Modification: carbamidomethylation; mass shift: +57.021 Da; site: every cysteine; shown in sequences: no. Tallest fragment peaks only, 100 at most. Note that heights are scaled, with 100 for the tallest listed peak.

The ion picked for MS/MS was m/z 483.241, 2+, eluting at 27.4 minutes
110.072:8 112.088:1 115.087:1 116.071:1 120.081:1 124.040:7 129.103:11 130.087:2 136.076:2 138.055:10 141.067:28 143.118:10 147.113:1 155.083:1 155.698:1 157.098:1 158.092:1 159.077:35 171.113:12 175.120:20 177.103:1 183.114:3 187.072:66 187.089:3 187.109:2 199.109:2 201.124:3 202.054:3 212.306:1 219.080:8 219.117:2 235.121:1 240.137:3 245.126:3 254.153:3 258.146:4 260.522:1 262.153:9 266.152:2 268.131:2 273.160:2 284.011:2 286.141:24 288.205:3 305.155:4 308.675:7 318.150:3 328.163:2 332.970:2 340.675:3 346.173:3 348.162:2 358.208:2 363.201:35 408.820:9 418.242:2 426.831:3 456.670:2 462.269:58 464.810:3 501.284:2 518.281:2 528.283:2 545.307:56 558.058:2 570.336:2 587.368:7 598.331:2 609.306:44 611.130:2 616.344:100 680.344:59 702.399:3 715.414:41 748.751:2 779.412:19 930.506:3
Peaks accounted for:
| m/z | ion |
|---|---|
| 112.088 | immonium R-NH3 |
| 143.118 | int VA-CO |
| 158.092 | y1-NH3 |
| 159.077 | a2 |
| 171.113 | int VA |
| 175.120 | y1 |
| 183.114 | int VT-H2O |
| 187.072 | b2 |
| 201.124 | int VT |
| 219.080 | int AM(ox) |
| 245.126 | y2-NH3 |
| 258.146 | a3 |
| 262.153 | y2 |
| 268.131 | b3-H2O |
| 273.160 | y5-CH4SO++ |
| 286.141 | b3 |
| 305.155 | y5++ |
| 308.675 | y6-CH4SO++ |
| 318.150 | int VAM(ox) |
| 340.675 | y6++ |
| 346.173 | y3-NH3 |
| 348.162 | int M(ox)VT |
| 363.201 | y3 |
| 462.269 | y4 |
| 545.307 | y5-CH4SO |
| 609.306 | y5 |
| 616.344 | y6-CH4SO |
| 680.344 | y6 |
| 715.414 | y7-CH4SO |
| 779.412 | y7 |
Matches: {"GEVAM(ox)VTSR": 0.99}
Formula: C38H68N12O15S
Monoisotopic mass: 964.4648 Da
Explained intensity: 80%
Protein: Transcription factor SOX-5 (SOX5, P35711)
Protein positions: 28-36
Stretches of unproven order: G1-E2

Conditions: Sample source (organism): Homo sapiens. The technique used to fragment the peptides was HCD.